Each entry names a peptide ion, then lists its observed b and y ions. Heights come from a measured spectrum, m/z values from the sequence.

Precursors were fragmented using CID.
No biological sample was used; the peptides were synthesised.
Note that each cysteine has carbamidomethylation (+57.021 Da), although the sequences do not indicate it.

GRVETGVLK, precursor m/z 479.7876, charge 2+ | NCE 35
(147.113,14) <y1> / (214.130,3) <b2> / (259.171,1) <y5++> / (260.197,24) <y2> / (272.148,1) <b5++> / (300.659,2) <b6++> / (313.198,2) <b3> / (323.692,1) <y6++>
(350.193,5) <b7++> / (359.265,3) <y3> / (373.226,11) <y7++> / (406.735,3) <b8++> / (416.287,5) <y4> / (442.241,22) <b4> / (451.277,29) <y8++> / (517.334,17) <y5>
(543.289,3) <b5> / (600.310,16) <b6> / (646.377,7) <y6> / (699.378,100) <b7> / (745.445,13) <y7> / (812.462,85) <b8> / (901.547,1) <y8>

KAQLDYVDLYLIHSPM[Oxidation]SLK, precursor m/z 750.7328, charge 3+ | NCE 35
(221.145,1) <b4++> / (260.197,3) <y2> / (296.162,2) <y5++> / (328.198,5) <b3> / (347.229,9) <y3> / (360.190,3) <b6++> / (408.208,18) <y7++> / (441.282,10) <b4>
(464.750,9) <y8++> / (467.237,4) <b8++> / (494.264,8) <y4> / (521.292,8) <y9++> / (523.779,15) <b9++> / (556.309,15) <b5> / (591.317,31) <y5> / (605.311,21) <b10++>
(659.365,26) <y11++> / (661.853,23) <b11++> / (678.349,100) <y6> / (718.395,64) <b12++> / (719.372,44) <b6> / (766.413,9) <y13++> / (786.925,75) <b13++> / (815.408,61) <y7>
(818.441,12) <b7> / (830.441,42) <b14++> / (847.945,9) <y14++> / (878.967,9) <b15++> / (905.458,18) <y15++> / (928.492,22) <y8> / (933.468,34) <b8> / (952.485,11) <b16++>
(962.000,11) <y16++> / (996.001,32) <b17++> / (1026.030,11) <y17++> / (1041.576,12) <y9> / (1046.552,22) <b9> / (1052.543,35) <b18++> / (1061.548,16) <y18++> / (1204.639,3) <y10>
(1209.615,21) <b10> / (1317.724,1) <y11> / (1322.699,24) <b11> / (1432.750,1) <y12> / (1435.783,18) <b12> / (1531.819,1) <y13> / (1659.874,1) <b14> / (1922.993,1) <y16>

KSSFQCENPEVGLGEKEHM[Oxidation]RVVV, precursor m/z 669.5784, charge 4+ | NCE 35
(216.134,1) <b2> / (217.155,1) <y2> / (303.166,1) <b3> / (310.183,1) <y5++> / (316.223,1) <y3> / (338.524,1) <y8+++> / (369.666,1) <b6++> / (381.538,1) <y9+++>
(400.545,1) <y10+++> / (434.187,2) <b7++> / (438.240,2) <y11+++> / (443.234,1) <y7++> / (450.235,6) <b4> / (457.247,4) <y12+++> / (472.324,2) <y4> / (490.270,7) <y13+++>
(491.208,12) <b8++> / (507.282,4) <y8++> / (533.284,5) <y14+++> / (539.735,5) <b9++> / (578.293,10) <b5> / (597.617,4) <b16+++> / (600.314,19) <y10++> / (603.649,8) <y16+++>
(604.256,17) <b10++> / (619.360,11) <y5> / (640.632,6) <b17+++> / (646.663,4) <y17+++> / (653.790,37) <b11++> / (656.856,16) <y11++> / (682.301,3) <b12++> / (685.366,100) <y12++>
(686.318,35) <b18+++> / (734.901,92) <y13++> / (735.330,92) <b19+++> / (738.324,9) <b6> / (738.843,9) <b13++> / (742.693,2) <y19+++> / (756.419,3) <y6> / (767.354,4) <b14++>
(787.363,3) <b20+++> / (791.716,7) <y20+++> / (799.422,17) <y14++> / (820.726,5) <y21+++> / (847.948,87) <y15++> / (853.409,9) <b22+++> / (867.367,11) <b7> / (885.461,2) <y7>
(895.923,3) <b16++> / (904.970,17) <y16++> / (960.444,2) <b17++> / (969.491,4) <y17++> / (981.409,37) <b8> / (1013.556,1) <y8> / (1049.506,3) <y18++> / (1078.462,1) <b9>
(1102.491,1) <b19++> / (1113.536,1) <y19++> / (1142.599,1) <y9> / (1180.542,1) <b20++> / (1199.620,1) <y10> / (1207.505,3) <b10> / (1230.586,1) <y21++> / (1306.573,1) <b11>
(1312.704,1) <y11> / (1363.595,1) <b12> / (1369.726,1) <y12> / (1476.679,1) <b13>

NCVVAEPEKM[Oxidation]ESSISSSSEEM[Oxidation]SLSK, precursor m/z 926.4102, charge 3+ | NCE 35
(275.081,2) <b2> / (291.152,1) <y5++> / (347.229,6) <y3> / (374.149,9) <b3> / (420.194,3) <y7++> / (434.261,15) <y4> / (473.218,7) <b4> / (507.226,3) <y9++>
(514.247,2) <b9++> / (544.255,9) <b5> / (581.296,16) <y5> / (587.765,5) <b10++> / (594.258,6) <y11++> / (650.800,6) <y12++> / (652.286,10) <b11++> / (673.297,19) <b6>
(694.316,2) <y13++> / (695.802,14) <b12++> / (710.339,28) <y6> / (737.833,7) <y14++> / (739.319,19) <b13++> / (770.350,9) <b7> / (795.861,36) <b14++> / (802.354,5) <y15++>
(839.377,100) <b15++> / (839.382,100) <y7> / (875.872,10) <y16++> / (882.893,35) <b16++> / (899.393,46) <b8> / (939.919,3) <y17++> / (969.925,13) <b18++> / (1004.440,2) <y18++>
(1013.446,51) <y9> / (1027.488,4) <b9> / (1034.446,27) <b19++> / (1052.967,14) <y19++> / (1098.967,27) <b20++> / (1100.478,48) <y10> / (1117.488,13) <y20++> / (1153.006,19) <y21++>
(1172.485,44) <b21++> / (1174.523,7) <b10> / (1187.510,100) <y11> / (1202.541,28) <y22++> / (1216.001,7) <b22++> / (1252.075,24) <y23++> / (1272.543,80) <b23++> / (1300.594,16) <y12>
(1303.566,7) <b11> / (1316.059,35) <b24++> / (1332.090,2) <y24++> / (1387.626,5) <y13> / (1390.598,7) <b12> / (1474.658,3) <y14> / (1477.630,7) <b13> / (1590.714,9) <b14>
(1677.746,2) <b15> / (1764.778,2) <b16> / (1938.842,1) <b18>

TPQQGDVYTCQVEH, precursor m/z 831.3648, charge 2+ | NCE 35
(285.119,7) <y2> / (327.166,2) <b3> / (384.188,7) <y3> / (455.225,10) <b4> / (468.698,1) <y7++> / (512.246,9) <y4> / (518.232,1) <y8++> / (604.256,1) <y10++>
(627.273,20) <b6> / (668.285,2) <y11++> / (672.277,22) <y5> / (726.342,20) <b7> / (732.315,26) <y12++> / (773.325,62) <y6> / (780.841,53) <y13++> / (889.405,15) <b8>
(936.388,100) <y7> / (990.453,8) <b9> / (1035.456,39) <y8> / (1150.483,20) <y9> / (1207.505,67) <y10> / (1278.542,8) <b11> / (1335.563,13) <y11> / (1377.610,17) <b12>
(1463.622,3) <y12> / (1506.653,21) <b13> / (1560.675,1) <y13>

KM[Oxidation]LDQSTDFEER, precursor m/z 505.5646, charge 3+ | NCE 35
(175.119,7) <y1> / (195.114,1) <b3++> / (217.106,3) <y3++> / (252.628,1) <b4++> / (276.138,2) <b2> / (290.640,21) <y4++> / (304.162,15) <y2> / (316.657,10) <b5++>
(348.153,14) <y5++> / (360.173,19) <b6++> / (389.222,7) <b3> / (398.677,26) <y6++> / (410.697,20) <b7++> / (433.204,42) <y3> / (442.193,18) <y7++> / (468.211,76) <b8++>
(541.745,34) <b9++> / (563.736,6) <y9++> / (580.273,64) <y4> / (606.266,13) <b10++> / (620.278,2) <y10++> / (632.307,16) <b5> / (670.787,10) <b11++> / (693.796,6) <y11++>
(695.299,100) <y5> / (719.339,21) <b6> / (796.347,20) <y6> / (820.387,9) <b7> / (883.379,9) <y7> / (935.414,9) <b8> / (1082.482,1) <b9>

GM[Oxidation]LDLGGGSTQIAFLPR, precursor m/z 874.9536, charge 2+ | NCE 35
(272.172,26) <y2> / (318.148,2) <b3> / (385.256,50) <y3> / (433.175,10) <b4> / (473.279,3) <y8++> / (532.324,47) <y4> / (545.306,1) <y10++> / (546.259,18) <b5>
(602.328,1) <y12++> / (603.281,86) <b6> / (603.361,86) <y5> / (658.870,4) <y13++> / (660.302,8) <b7> / (716.383,29) <y14++> / (716.445,29) <y6> / (717.324,20) <b8>
(772.925,15) <y15++> / (804.356,7) <b9> / (844.504,16) <y7> / (846.443,1) <y16++> / (905.403,3) <b10> / (945.552,24) <y8> / (1032.584,20) <y9> / (1033.462,17) <b11>
(1089.605,25) <y10> / (1146.546,74) <b12> / (1146.627,74) <y11> / (1203.648,100) <y12> / (1217.583,21) <b13> / (1316.732,22) <y13> / (1364.651,44) <b14> / (1431.759,11) <y14>
(1477.736,49) <b15> / (1544.843,2) <y15> / (1574.788,2) <b16>

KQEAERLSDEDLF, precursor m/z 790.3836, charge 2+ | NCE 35
(257.161,1) <b2> / (279.170,2) <y2> / (386.203,1) <b3> / (394.197,1) <y3> / (428.238,1) <b7++> / (457.241,2) <b4> / (471.754,1) <b8++> / (523.240,2) <y4>
(529.267,8) <b9++> / (586.283,4) <b5> / (593.789,11) <b10++> / (597.786,1) <y10++> / (651.302,76) <b11++> / (662.307,1) <y11++> / (707.844,100) <b12++> / (725.299,2) <y6>
(726.336,4) <y12++> / (742.384,4) <b6> / (838.383,2) <y7> / (855.468,5) <b7> / (942.500,5) <b8> / (994.484,5) <y8> / (1057.527,16) <b9> / (1123.527,2) <y9>
(1186.570,3) <b10> / (1194.564,6) <y10> / (1301.597,4) <b11> / (1323.606,9) <y11> / (1414.681,1) <b12> / (1451.665,6) <y12>

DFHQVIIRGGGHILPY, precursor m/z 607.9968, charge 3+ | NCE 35
(182.081,1) <y1> / (263.103,1) <b2> / (279.134,100) <y2> / (314.148,1) <b5++> / (392.218,6) <y3> / (400.162,2) <b3> / (407.216,1) <y8++> / (427.232,1) <b7++>
(485.267,1) <y9++> / (505.283,1) <b8++> / (505.302,1) <y4> / (528.220,3) <b4> / (533.793,1) <b9++> / (541.809,1) <y10++> / (562.304,1) <b10++> / (590.815,2) <b11++>
(598.351,2) <y11++> / (627.289,3) <b5> / (642.361,6) <y5> / (647.885,2) <y12++> / (659.344,28) <b12++> / (699.382,1) <y6> / (711.914,6) <y13++> / (715.886,61) <b13++>
(740.373,3) <b6> / (756.404,1) <y7> / (780.444,2) <y14++> / (813.425,1) <y8> / (820.955,2) <b15++> / (853.457,2) <b7> / (969.526,1) <y9> / (1009.558,1) <b8>
(1066.579,1) <b9> / (1082.611,1) <y10> / (1123.601,1) <b10> / (1180.622,1) <b11> / (1195.695,1) <y11> / (1294.763,1) <y12> / (1317.681,1) <b12> / (1430.765,1) <b13>

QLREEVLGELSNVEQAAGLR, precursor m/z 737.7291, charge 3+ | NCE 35
(242.150,1) <b2> / (244.153,1) <y5++> / (264.150,1) <b4++> / (288.203,9) <y2> / (308.182,1) <y6++> / (345.224,85) <y3> / (372.704,1) <y7++> / (378.206,1) <b6++>
(398.251,5) <b3> / (416.262,47) <y4> / (422.238,1) <y8++> / (434.748,3) <b7++> / (463.259,3) <b8++> / (479.259,5) <y9++> / (487.299,42) <y5> / (522.775,8) <y10++>
(527.294,2) <b4> / (527.780,20) <b9++> / (579.317,10) <y11++> / (584.322,49) <b10++> / (615.357,46) <y6> / (627.838,24) <b11++> / (643.839,4) <y12++> / (656.336,5) <b5>
(672.349,7) <y13++> / (684.859,51) <b12++> / (728.891,13) <y14++> / (734.394,1) <b13++> / (744.400,100) <y7> / (755.405,15) <b6> / (778.426,1) <y15++> / (798.915,48) <b14++>
(843.468,28) <y8> / (862.944,50) <b15++> / (868.489,16) <b7> / (907.468,4) <y17++> / (925.510,65) <b8> / (957.511,29) <y9> / (1042.061,2) <y19++> / (1044.543,33) <y10>
(1054.553,18) <b9> / (1157.627,4) <y11> / (1167.637,8) <b10> / (1254.669,3) <b11> / (1286.670,1) <y12> / (1343.691,1) <y13> / (1368.712,1) <b12> / (1456.775,1) <y14>
(1467.780,1) <b13> / (1596.823,1) <b14>